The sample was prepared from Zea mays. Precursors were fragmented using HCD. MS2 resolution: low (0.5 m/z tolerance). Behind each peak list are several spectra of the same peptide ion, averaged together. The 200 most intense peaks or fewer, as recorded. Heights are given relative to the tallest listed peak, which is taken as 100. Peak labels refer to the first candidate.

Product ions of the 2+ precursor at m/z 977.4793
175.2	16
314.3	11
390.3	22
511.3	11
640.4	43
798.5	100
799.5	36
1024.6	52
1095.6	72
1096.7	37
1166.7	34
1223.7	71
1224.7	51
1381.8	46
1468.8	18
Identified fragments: 798.5: y7, 1095.6: y10, 1223.7: y12, 1024.6: y9, 1224.7: y12 iso1, 1381.8: y14, 640.4: y5, 1096.7: y10 iso1, 799.5: y7 iso1, 1166.7: y11, 390.3: y3, 1468.8: y15, 175.2: y1, 314.3: b3
What it could be:
1) LAEDGSGTGAALLSASYSQR: 99%
PTMs: none
Chemical formula: C81H132N24O32
Monoisotopic mass: 1952.9439 Da
Share of listed intensity explained: 98%
Cleavages seen: 11 of 19
Order not fixed by the main ion series: L1-E3, D4-G5, G7-T8, S14-A15, S16-Y17, S18-Q19